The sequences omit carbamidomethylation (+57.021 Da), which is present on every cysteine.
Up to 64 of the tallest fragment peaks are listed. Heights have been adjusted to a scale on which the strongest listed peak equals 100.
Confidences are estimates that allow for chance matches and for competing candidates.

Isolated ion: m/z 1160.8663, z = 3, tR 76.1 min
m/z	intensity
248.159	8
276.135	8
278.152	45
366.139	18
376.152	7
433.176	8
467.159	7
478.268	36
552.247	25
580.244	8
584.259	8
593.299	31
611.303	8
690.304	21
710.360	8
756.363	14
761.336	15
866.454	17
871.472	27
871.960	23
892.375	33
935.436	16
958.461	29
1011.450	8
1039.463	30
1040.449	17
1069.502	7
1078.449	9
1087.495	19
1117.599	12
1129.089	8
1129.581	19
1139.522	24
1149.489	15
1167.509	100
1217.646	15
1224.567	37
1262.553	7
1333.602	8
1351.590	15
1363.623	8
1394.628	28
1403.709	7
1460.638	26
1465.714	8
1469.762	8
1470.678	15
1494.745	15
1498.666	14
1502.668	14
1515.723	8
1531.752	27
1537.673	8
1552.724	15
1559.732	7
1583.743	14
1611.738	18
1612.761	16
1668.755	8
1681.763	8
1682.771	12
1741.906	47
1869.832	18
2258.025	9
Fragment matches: 278.152: y(2); 478.268: y(4); 593.299: y(5); 756.363: y(6); 958.461: y(8); 1087.495: y(9); 1224.567: y(10); 1465.714: y(13); 1552.724: y(14); 1681.763: y(15); 1869.832: y(17); 935.436: y(17)++; 1460.638: y(26)++; 690.304: b(5); 761.336: b(6); 892.375: b(7); 1039.463: b(8); 1167.509: b(9); 584.259: b(9)++; 1351.590: b(11); 1498.666: b(12); 1611.738: b(13); 1668.755: b(14); 1069.502: y(9)-H2O; 1149.489: b(9)-H2O; 1333.602: b(11)-H2O; 1011.450: a(8); 1583.743: a(13); 276.135: internal FQ; 1682.771: y(15) isotope
Putative IDs:
#1 FRCPEAMFQPSFLGMESAGIHETTYN(deam)SIMK, firm
Modified residues: deamidation on N26
Chemical formula: C153H230N38O47S4
Calculated monoisotopic mass: 3479.5658 Da
Matched intensity: 56%
Backbone bonds with an ion: 20 of 29
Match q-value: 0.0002

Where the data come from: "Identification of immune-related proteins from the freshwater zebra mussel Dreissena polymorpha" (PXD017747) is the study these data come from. This sample is of Dreissena polymorpha origin. For digestion, trypsin was used. Mass spectrometer: Q Exactive HF.